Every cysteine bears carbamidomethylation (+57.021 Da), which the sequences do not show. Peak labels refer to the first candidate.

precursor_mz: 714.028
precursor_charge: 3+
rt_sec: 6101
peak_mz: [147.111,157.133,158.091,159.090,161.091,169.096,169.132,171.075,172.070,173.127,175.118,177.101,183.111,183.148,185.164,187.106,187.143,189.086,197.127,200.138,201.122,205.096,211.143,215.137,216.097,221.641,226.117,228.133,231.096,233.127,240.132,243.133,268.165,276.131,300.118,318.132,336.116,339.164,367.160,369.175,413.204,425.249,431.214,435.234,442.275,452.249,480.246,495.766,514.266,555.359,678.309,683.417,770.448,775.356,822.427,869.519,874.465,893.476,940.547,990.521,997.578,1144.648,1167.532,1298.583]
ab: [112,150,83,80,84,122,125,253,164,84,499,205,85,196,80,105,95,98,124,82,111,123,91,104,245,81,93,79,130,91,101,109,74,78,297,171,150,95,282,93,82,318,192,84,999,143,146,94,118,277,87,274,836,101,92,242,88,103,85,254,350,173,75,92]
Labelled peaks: y(1) +R at 175.118 | y(4) +PGL at 442.275 | y(4) 2+ at 221.641 | y(5) +I at 555.359 | y(6) +Q at 683.417 | y(7) +S at 770.448 | y(8) +V at 869.519 | y(9) +A at 940.547 | y(10) +G at 997.578 | y(11) +F at 1144.648 | b(2) +ST at 189.086 | b(3) +E at 318.132 | b(4) +L at 431.214 | y(1)-NH3 at 158.091 | y(4)-NH3 at 425.249 | b(2)-H2O at 171.075 | b(3)-H2O at 300.118 | b(4)-H2O at 413.204 | a(2) at 161.091 | internal-VS-H2O at 169.096 | internal-FG-CO at 177.101 | internal-IP-CO at 183.148 | internal-VS at 187.106 | internal-FG at 205.096 | internal-IP at 211.143 | internal-EL-CO at 215.137 | internal-SQ at 216.097 | internal-GAV at 228.133 | internal-TE at 231.096 | internal-EL at 243.133 | internal-IPG at 268.165 | internal-FGA at 276.131 | internal-YGD at 336.116
Leading candidate: STELMYGDVFGAVSQIPGLR [very strong]
Modifications: none
Elemental formula: C95H150N24O30S
Theoretical neutral mass: 2139.0670 Da
Bond coverage: 12 of 19
From protein: Multidrug efflux system protein (NITMOv2_0022, A0A0K2G680)
Residues: 619-638
Observed mass: 2139.062 Da

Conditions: Species: Nitrospira moscoviensis. Experimental condition: run type: fraction series; strain: M-1; genome: NZ_CP011801.1; material: cells; medium: NOB mineral salts medium with nitrite; setting: membrane bioreactor, steady state; extract: soluble protein fraction, high pH reversed-phase fractionated; fraction: high pH fraction 6. Protein cleavage by trypsin. Spectra were acquired on Q Exactive.